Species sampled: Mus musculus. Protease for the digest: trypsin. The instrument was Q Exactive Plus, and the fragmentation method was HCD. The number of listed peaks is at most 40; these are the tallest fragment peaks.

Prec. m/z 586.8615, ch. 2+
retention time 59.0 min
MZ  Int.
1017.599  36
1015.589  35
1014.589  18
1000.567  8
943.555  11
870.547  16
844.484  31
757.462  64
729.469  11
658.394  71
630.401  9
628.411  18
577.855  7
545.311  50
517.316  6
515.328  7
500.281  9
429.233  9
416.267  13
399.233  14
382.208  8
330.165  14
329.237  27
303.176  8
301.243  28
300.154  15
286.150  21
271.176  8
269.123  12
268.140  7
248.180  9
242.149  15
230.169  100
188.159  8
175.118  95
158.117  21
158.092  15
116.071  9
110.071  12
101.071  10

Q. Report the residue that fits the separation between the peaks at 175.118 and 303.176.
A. That is a gap of 128.058, so it matches glutamine (Q) (residue mass 128.059).

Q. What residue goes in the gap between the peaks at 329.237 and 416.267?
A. Between the peaks lies a gap of 87.030, matching serine (S), for which the residue mass is 87.032.

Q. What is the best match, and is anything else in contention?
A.
- [TMT6plex]-VSELVLQR (0.99)

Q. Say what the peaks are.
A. imm. Q = 101.071, y1-NH3 = 158.092, y1 = 175.118, whole tag = 230.169, internal LQ = 242.149, y2-NH3 = 286.150, a1 = 301.243, y2 = 303.176, b1 = 329.237, internal SEL = 330.165, y3-NH3 = 399.233, b2 = 416.267, internal SELV = 429.233, y4 = 515.328, a3 = 517.316, b3 = 545.311, precursor-H2O++ = 577.855, y5 = 628.411, a4 = 630.401, b4 = 658.394, a5 = 729.469, b5 = 757.462, y7 = 844.484, b6 = 870.547

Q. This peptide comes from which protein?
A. Structure-specific endonuclease subunit SLX4 (Slx4, Q6P1D7), residues 31 to 38.

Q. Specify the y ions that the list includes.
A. y1, y2, y4, y5 and y7.